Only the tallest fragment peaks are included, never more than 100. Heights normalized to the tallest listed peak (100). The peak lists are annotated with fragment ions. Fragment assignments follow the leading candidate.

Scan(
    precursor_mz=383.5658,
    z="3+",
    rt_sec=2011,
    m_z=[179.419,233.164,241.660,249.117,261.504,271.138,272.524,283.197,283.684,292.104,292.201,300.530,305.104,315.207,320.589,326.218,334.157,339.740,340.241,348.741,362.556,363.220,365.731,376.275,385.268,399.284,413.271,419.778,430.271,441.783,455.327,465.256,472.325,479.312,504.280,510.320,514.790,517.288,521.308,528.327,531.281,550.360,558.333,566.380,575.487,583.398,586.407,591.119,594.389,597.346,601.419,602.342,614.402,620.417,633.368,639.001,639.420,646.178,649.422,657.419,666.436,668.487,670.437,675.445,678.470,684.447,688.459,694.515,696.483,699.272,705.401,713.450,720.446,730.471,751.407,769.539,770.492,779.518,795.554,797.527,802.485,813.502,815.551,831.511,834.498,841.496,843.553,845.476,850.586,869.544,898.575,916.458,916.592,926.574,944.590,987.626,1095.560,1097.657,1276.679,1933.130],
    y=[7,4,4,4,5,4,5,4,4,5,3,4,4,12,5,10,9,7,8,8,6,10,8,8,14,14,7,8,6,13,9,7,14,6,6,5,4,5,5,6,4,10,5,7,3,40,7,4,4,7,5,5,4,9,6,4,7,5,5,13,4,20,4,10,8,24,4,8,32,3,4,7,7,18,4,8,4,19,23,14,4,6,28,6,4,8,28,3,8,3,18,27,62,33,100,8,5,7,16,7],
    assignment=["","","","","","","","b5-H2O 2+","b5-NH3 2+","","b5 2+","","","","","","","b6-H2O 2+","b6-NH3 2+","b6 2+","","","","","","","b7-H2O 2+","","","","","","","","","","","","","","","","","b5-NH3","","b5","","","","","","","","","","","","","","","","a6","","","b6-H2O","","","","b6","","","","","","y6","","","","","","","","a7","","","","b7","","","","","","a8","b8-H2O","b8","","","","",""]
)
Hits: {"RIKGKLFTW": 0.99}
Mods: none | Calculated monoisotopic mass: 1147.6866 Da | Cleavages seen: 5 of 8 | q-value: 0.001 | Order not shown by the fragments: R1-K3, G4-K5

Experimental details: Derived from Homo sapiens. The sample: material: pleural effusion cells; clinical group: epithelioid malignant pleural mesothelioma; extract: HLA class I peptides (W6/32 immunoprecipitation). Prep note: protease digestion skipped. Which instrument? Bruker Daltonics timsTOF series.